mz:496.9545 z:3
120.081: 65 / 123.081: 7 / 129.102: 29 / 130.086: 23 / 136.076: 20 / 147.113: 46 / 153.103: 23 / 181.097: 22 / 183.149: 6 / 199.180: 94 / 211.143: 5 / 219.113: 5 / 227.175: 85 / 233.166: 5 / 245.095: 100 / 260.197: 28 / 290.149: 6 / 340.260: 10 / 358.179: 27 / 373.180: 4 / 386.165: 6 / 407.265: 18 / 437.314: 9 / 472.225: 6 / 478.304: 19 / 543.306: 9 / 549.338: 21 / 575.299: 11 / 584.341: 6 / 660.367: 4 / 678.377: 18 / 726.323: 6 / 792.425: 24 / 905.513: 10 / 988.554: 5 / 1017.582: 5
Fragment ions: 147.113 = y1 +K, 260.197 = y2 +I, 407.265 = y3 +F, 478.304 = y4 +A, 549.338 = y5 +A, 678.377 = y6 +E, 792.425 = y7 +N, 905.513 = y8 +I, 575.299 = y10++ +PM(ox), 227.175 = b2 +IL, 340.260 = b3 +I, 437.314 = b4 +P, 584.341 = b5 +M(ox), 129.102 = y1-H2O, 130.086 = y1-NH3, 660.367 = y6-H2O, 988.554 = y9-CH4SO, 543.306 = y10-CH4SO++, 199.180 = a2, 183.149 = internal IP-CO, 211.143 = internal IP, 219.113 = internal AF, 245.095 = internal PM(ox), 290.149 = internal AAF, 358.179 = internal IPM(ox), 386.165 = internal NEAA, 472.225 = internal PM(ox)IN, 120.081 = immonium F
Best hit: ILIPM(ox)INEAAFIK
Confidence: 99%
Mods: oxidation on M5; Chemical formula: C70H117N15O18S; Intensity explained: 88%; Order not shown by the fragments: none

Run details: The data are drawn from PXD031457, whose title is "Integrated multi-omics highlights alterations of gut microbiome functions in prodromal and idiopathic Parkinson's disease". Conditions of this sample: organism: human gut metagenome; material: feces. Digestion of the proteins employed trypsin. The data come from Q Exactive HF.